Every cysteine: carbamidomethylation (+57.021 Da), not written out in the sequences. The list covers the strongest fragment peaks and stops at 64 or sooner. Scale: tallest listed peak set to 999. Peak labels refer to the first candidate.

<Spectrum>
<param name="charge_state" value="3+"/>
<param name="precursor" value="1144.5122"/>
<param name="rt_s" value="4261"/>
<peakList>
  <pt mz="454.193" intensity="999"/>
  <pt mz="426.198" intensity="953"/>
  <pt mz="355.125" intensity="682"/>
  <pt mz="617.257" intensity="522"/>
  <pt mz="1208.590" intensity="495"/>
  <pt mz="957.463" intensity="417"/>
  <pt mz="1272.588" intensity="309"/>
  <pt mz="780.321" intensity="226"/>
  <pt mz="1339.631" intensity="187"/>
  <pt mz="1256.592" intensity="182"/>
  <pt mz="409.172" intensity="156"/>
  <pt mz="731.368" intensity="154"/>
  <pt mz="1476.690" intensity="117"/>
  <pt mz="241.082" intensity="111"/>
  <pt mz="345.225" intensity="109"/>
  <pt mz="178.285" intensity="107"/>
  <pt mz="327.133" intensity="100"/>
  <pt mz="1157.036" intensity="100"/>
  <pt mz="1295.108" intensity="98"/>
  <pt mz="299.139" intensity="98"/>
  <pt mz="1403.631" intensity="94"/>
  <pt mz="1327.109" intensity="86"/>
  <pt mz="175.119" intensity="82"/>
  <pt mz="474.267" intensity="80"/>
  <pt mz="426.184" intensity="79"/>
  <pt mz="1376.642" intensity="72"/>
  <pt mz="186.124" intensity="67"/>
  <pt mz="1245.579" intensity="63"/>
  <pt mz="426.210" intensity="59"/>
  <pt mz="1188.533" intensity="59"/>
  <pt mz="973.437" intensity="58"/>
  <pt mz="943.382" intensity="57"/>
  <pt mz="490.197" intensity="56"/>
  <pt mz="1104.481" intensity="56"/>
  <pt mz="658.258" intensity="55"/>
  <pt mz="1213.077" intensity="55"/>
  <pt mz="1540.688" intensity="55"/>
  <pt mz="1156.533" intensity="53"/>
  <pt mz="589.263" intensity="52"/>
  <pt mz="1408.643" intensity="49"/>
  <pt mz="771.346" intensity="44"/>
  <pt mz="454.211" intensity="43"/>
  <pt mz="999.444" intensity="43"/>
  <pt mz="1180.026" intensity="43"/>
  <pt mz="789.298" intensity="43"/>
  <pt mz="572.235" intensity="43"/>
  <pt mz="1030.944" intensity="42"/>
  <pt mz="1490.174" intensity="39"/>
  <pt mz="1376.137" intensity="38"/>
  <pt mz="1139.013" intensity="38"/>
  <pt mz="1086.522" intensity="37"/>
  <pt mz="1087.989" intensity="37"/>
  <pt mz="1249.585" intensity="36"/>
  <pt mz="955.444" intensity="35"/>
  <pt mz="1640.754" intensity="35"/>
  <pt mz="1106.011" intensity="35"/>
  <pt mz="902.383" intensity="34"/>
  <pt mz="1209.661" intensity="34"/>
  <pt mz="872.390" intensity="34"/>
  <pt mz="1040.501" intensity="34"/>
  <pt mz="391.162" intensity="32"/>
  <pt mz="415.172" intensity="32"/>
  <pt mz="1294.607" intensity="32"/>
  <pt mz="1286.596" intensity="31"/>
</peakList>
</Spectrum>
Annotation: [(175.12, "y1"), (345.23, "y3"), (474.27, "y4"), (731.37, "y7"), (957.46, "y9"), (1272.59, "y12"), (1403.63, "y13"), (1540.69, "y14"), (1030.94, "y18++"), (1188.53, "y21++"), (241.08, "b2"), (355.13, "b3"), (454.19, "b4"), (617.26, "b5"), (780.32, "b6"), (943.38, "b7"), (1040.50, "y10-CH4SO"), (1208.59, "y12-CH4SO"), (1339.63, "y13-CH4SO"), (1476.69, "y14-CH4SO"), (1156.53, "y21-CH4SO++"), (1180.03, "y21-NH3++"), (327.13, "a3"), (426.20, "a4"), (589.26, "a5"), (415.17, "internal-NYH"), (490.20, "internal-YYY"), (1157.04, "y21-CH4SO++ M+1")]
Top hit: (-17.03)-QENVYYYITTLNENYHMPAM(+15.99)PEGAEEGIR (fairly confident, 90%); alternatively (-17.03)-QENVYYYITTLNENYHM(+15.99)PAMPEGAEEGIR (doubtful, 5%)
PTMs: cyclisation to pyroglutamate on the N-terminus and oxidation on M20; Elemental formula: C151H219N37O51S2; Theoretical neutral mass: 3430.5122 Da; Explained intensity: 75%; Backbone bonds with an ion: 16 of 28; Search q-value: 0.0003; Protein match: Pyruvate dehydrogenase E1 component (aceE, P0AFG9); Protein's organism: Escherichia coli; Observed mass: 3430.515 Da

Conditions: This one is from Escherichia coli. Conditions of this sample: run type: fraction series; strain: K12; material: affinity pull-down eluate from cell lysate; genotype: SPA-tagged yacL; treatment: anti-FLAG pull-down, bait YacL; extract: sulfo-SDA crosslinked tryptic peptides, peptide size exclusion fraction; fraction: SEC fraction 07. The proteins underwent trypsin digestion. The spectra were recorded on Orbitrap Fusion Lumos.